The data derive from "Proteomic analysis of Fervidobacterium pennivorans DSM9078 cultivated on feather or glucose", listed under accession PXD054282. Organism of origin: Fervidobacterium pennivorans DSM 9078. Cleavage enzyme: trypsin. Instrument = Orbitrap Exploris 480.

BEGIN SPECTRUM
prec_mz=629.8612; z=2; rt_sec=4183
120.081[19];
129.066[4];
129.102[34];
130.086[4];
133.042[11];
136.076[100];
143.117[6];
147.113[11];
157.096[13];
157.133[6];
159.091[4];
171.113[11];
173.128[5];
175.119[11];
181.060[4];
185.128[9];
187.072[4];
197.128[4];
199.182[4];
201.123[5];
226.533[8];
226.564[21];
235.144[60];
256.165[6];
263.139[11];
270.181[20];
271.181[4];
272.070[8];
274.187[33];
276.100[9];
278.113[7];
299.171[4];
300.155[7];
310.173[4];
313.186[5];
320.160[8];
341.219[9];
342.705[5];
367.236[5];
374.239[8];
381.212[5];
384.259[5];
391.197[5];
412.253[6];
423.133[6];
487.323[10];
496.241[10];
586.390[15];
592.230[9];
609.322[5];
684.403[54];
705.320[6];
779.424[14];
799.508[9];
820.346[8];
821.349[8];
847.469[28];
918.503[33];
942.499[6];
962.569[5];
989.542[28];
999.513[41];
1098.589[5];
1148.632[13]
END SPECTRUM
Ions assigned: 175.119 (y1), 274.187 (y2), 684.403 (y6), 342.705 (y6++), 847.469 (y7), 918.503 (y8), 989.542 (y9), 157.096 (b2), 270.181 (b3), 341.219 (b4), 412.253 (b5), 129.102 (a2), 384.259 (a5), 157.133 (int(LA-CO)), 185.128 (int(LA)), 197.128 (int(PV)), 256.165 (int(LAA)), 136.076 (imm Y)
Leading candidate: GVLAAYPVVDVR
Confidence in the match: 99%
Alternatives: n/a
PTMs: none; Chemical formula: C58H95N15O16; Calculated monoisotopic mass: 1257.7081 Da; Precursor mass error: -0.2 ppm; Share of listed intensity explained: 48%; Protein: Elongation factor G (Ferpe_0029, H9U9J8); Residues: 536-547; Species: Fervidobacterium pennivorans; Observed mass: 1257.708 Da; Order not fixed by the main ion series: G1-V2, P7-D10